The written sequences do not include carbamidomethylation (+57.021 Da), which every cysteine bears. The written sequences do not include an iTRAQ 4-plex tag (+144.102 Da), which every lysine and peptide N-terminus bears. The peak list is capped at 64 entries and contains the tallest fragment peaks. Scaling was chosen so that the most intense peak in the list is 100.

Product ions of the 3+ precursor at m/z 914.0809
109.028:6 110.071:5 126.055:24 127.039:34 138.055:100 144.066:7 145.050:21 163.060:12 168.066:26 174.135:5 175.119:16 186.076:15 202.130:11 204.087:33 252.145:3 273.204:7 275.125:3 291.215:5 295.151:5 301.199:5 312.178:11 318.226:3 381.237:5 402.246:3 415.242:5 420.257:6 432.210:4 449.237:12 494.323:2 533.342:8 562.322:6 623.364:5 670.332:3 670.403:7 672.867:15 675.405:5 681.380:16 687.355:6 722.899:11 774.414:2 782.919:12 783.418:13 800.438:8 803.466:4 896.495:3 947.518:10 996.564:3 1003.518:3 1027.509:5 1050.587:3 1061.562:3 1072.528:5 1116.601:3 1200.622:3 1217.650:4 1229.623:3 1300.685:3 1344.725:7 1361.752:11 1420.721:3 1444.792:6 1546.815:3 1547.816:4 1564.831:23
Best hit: GVN(HexNAc2Hex6)GSQLLHHR - 90%
Monoisotopic mass: 2739.2203 Da; Mass error: +0.2 ppm; Share of listed intensity explained: 63%; Cleavages seen: 9 of 10; Measured neutral mass: 2739.221 Da
Ions assigned: {"110.071": "imm. H", "138.055": "oxonium HexNAc fragment", "144.066": "oxonium HexNAc fragment", "168.066": "oxonium HexNAc-2H2O", "174.135": "a1+", "175.119": "y1+", "186.076": "oxonium HexNAc-H2O", "202.130": "b1+", "204.087": "oxonium HexNAc", "273.204": "a2+", "275.125": "internal HH", "295.151": "y2-NH3+", "301.199": "b2+", "312.178": "y2+", "415.242": "b3+", "432.210": "y3-NH3+", "449.237": "y3+", "562.322": "y4+", "670.332": "b6-NH3+", "675.405": "y5+", "681.380": "Y0++", "687.355": "b6+", "782.919": "Y1++", "783.418": "b7-NH3+", "800.438": "b7+", "803.466": "y6+", "896.495": "b8-NH3+", "947.518": "y8+", "1050.587": "b9+", "1061.562": "y9+", "1361.752": "Y0+", "1564.831": "Y1+"}

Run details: The sample was prepared from Mus musculus. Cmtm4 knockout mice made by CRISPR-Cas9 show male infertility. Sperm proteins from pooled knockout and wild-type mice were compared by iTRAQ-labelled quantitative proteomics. Conditions of this sample: material: sperm; itraq mix: Cmtm4 knockout and wild type. Cleaved with trypsin. Recorded on Q Exactive.